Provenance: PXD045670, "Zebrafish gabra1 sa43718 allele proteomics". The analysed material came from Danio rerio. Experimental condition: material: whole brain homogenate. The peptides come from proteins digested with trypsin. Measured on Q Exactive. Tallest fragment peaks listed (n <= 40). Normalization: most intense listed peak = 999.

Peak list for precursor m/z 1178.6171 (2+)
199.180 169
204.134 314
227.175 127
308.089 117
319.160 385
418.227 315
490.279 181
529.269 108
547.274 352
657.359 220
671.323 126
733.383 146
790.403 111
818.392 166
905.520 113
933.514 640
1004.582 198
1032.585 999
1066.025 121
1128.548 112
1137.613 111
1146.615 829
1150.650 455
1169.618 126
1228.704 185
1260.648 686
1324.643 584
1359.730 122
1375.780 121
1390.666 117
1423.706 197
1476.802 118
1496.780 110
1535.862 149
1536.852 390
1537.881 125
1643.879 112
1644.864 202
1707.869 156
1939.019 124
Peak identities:
204.134: y2 +GK
319.160: y3 +D
418.227: y4 +V
547.274: y5 +E
733.383: y7 +SV
1324.643: y12
1423.706: y13 +V
227.175: b2 +LI
933.514: b9
1032.585: b10 +V
1228.704: b12 +PV
1375.780: b13 +F
1476.802: b14 +T
1939.019: b18
529.269: y5-H2O
1260.648: y12-CH4SO
1496.780: y14-CH4SO
199.180: a2
905.520: a9
1004.582: a10
1146.615: prec-CH4SO++
1169.618: prec-H2O++
Proposed sequence: LISQTGPVHVPVFTM(+15.99)SVEVDGK, very strong
Mods: oxidation on M15
Formula: C105H170N26O33S
Monoisotopic mass: 2355.2144 Da
Cleavages seen: 11 of 21
Observed mass: 2355.220 Da